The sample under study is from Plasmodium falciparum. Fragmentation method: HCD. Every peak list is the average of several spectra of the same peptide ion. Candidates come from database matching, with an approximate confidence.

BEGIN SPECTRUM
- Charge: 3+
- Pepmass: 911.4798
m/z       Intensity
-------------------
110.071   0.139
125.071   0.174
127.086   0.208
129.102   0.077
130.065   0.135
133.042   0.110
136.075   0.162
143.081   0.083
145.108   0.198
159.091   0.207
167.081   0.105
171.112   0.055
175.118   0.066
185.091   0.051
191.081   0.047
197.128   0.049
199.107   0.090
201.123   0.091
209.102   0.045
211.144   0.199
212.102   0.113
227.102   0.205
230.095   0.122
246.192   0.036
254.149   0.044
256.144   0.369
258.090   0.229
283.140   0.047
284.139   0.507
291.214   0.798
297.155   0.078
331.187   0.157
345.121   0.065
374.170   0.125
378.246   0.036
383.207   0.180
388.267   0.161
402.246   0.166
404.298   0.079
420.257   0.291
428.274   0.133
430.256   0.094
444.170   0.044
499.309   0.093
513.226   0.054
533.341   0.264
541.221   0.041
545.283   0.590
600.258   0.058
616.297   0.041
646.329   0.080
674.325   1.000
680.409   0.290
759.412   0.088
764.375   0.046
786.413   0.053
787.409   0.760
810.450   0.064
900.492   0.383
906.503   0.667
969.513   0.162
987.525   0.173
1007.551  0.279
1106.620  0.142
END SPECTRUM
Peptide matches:
1) (+144.10)-WVDEIISPC(+57.02)PWVVTPEFLEK(+144.10)	near certain, 99%
Mods: an iTRAQ 4-plex tag on the N-terminus, carbamidomethylation on C9 and an iTRAQ 4-plex tag on K20 | Molecular formula: C124[13C]6H194N26[15N]2O34S | Bond coverage: 14 of 19
Ions assigned:
674.33  b4
291.21  y1
787.41  b5
906.50  y6
545.28  b3
284.14  int PW
900.49  b6
256.14  int PW-28
420.26  y2
680.41  y4
1007.55  y7
533.34  y3
258.09  int PC(+57.02)
159.09  immonium W
227.10  int PE
145.11  intact tag
383.21  int PWV
987.53  b7
402.25  y2-18
969.51  b7-18
331.19  b1
1106.62  y8
374.17  int PEF
230.10  int PC(+57.02)-28
133.04  immonium C(cam)
167.08  int SP-18
430.26  b2
201.12  int IS
199.11  int TP
759.41  a5
646.33  a4
345.12  int SPC(+57.02)
171.11  int TP-28
185.09  int SP
444.17  int C(+57.02)PW
616.30  int PEFLE
541.22  int PC(+57.02)PW